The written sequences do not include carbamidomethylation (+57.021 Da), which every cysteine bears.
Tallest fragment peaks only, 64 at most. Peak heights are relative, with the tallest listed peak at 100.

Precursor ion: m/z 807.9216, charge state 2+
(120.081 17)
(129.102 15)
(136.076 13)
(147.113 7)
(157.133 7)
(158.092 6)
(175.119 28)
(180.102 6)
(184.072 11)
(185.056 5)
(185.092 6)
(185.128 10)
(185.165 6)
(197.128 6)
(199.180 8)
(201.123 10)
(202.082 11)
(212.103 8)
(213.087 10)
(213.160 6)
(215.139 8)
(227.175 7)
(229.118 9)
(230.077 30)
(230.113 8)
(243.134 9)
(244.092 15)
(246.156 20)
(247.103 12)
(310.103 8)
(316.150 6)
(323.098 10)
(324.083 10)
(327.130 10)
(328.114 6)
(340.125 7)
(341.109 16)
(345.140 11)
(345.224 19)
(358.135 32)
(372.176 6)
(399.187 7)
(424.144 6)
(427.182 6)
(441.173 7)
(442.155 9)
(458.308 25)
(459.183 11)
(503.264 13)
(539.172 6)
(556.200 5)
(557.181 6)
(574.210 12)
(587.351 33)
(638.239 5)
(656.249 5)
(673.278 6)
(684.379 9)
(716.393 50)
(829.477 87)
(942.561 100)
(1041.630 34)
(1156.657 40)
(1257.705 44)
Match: NDQTDVLLEEIVAR [99%]
Precursor error: +1.6 ppm; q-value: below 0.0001; Source protein: Phosphate acetyltransferase (pta, B6EI60); Residues: 80-93
Fragment annotation: 158.09 y1-NH3, 175.12 y1, 185.17 VL-CO internal, 199.18 LL-CO internal, 202.08 a2, 212.10 QT-H2O internal, 213.16 VL internal, 215.14 LE-CO internal, 227.18 LL internal, 230.08 b2, 230.11 QT internal, 243.13 LE internal, 244.09 DQ internal, 246.16 y2, 316.15 TDV internal, 327.13 DQT-H2O internal, 340.13 b3-H2O, 341.11 b3-NH3, 345.14 DQT internal, 345.22 y3, 358.14 b3, 372.18 LEE internal, 441.17 b4-H2O, 442.16 b4-NH3, 458.31 y4, 459.18 b4, 556.20 b5-H2O, 557.18 b5-NH3, 574.21 b5, 587.35 y5, 656.25 b6-NH3, 673.28 b6, 684.38 y12-H2O²⁺, 716.39 y6, 829.48 y7, 942.56 y8, 1041.63 y9, 1156.66 y10, 1257.71 y11

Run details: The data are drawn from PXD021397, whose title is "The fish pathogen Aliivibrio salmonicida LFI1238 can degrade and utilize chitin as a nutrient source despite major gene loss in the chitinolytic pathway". Sample species: Aliivibrio salmonicida LFI1238. Sample conditions: strain: LFI1238; medium: minimal medium with 1% beta-chitin as sole carbon source; time: mid-exponential phase. The proteins were cleaved with trypsin. Run on Q Exactive, fragmented with HCD.